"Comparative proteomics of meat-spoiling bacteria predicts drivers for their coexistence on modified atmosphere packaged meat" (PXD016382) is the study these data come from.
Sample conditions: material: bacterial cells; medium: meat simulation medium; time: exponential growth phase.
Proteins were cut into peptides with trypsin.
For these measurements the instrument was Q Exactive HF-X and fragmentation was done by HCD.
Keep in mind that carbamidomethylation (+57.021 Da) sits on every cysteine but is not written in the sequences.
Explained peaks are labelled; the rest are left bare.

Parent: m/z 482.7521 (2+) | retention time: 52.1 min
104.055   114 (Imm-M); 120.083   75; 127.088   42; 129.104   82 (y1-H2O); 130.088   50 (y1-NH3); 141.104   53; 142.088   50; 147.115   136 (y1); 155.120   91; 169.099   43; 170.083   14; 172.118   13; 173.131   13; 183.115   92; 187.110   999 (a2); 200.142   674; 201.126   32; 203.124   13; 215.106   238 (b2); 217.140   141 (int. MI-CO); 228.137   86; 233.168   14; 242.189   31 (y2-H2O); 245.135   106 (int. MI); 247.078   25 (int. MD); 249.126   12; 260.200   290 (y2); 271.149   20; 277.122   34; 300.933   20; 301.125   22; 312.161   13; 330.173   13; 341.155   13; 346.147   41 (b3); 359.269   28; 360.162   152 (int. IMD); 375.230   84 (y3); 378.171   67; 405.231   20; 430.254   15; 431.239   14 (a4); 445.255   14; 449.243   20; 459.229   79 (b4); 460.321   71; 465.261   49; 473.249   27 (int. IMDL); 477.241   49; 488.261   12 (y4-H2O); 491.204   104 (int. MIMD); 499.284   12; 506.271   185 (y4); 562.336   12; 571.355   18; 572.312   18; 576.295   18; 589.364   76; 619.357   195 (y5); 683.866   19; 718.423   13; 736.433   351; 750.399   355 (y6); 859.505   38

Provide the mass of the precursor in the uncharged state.
963.490 Da, where the mass equals 2 times (m/z − 1.00728).

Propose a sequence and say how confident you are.
DVMIMDLK (confident)